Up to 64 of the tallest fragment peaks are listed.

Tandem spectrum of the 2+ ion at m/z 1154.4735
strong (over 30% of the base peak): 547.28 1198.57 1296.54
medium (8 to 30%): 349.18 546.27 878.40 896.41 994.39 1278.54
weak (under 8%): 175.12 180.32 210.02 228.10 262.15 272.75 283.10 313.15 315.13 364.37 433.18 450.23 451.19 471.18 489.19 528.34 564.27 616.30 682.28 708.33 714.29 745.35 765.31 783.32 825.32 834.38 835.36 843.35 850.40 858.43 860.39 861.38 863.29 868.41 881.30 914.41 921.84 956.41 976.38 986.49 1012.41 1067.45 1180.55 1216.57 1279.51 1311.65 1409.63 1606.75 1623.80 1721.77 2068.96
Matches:
  TSGSSS(ph)PNTIPDQIES(ph)PTSSR - less likely, 30%
  TSGS(ph)SSPNTIPDQIES(ph)PTSSR - less likely, 20%
  TS(ph)GSSSPNTIPDQIES(ph)PTSSR - less likely, 20%
  T(ph)SGSSSPNTIPDQIES(ph)PTSSR - less likely, 15%
  something unlisted - less likely, 15%
The fragments leave the site open.
Taxon: Arabidopsis thaliana; Observed mass: 2306.932 Da
Peak labels (first sequence): y1 at 175.12; y2 at 262.15; y3 at 349.18; y4 at 450.23; y5 at 547.28; y6 at 714.29; y8 at 956.41; y11 at 1296.54; y12 at 1409.63; y15 at 1721.77; y15^2+ at 861.38; b10 at 1012.41; y6-H3PO4 at 616.30; y7-H3PO4 at 745.35; y7-H2O at 825.32; y8-H3PO4 at 858.43; y9-H3PO4 at 986.49; y9-NH3 at 1067.45; y11-H3PO4 at 1198.57; y11-H2O at 1278.54; y11-NH3 at 1279.51; y12-H3PO4 at 1311.65; y15-H3PO4 at 1623.80; b3-H2O at 228.10; b4-H2O at 315.13; b6-H3PO4 at 489.19; b9-H2O at 881.30; b10-H3PO4 at 914.41; b10-H2O at 994.39; internal PNT at 313.15

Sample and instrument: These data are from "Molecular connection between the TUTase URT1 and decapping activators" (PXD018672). The sample material stems from Arabidopsis thaliana.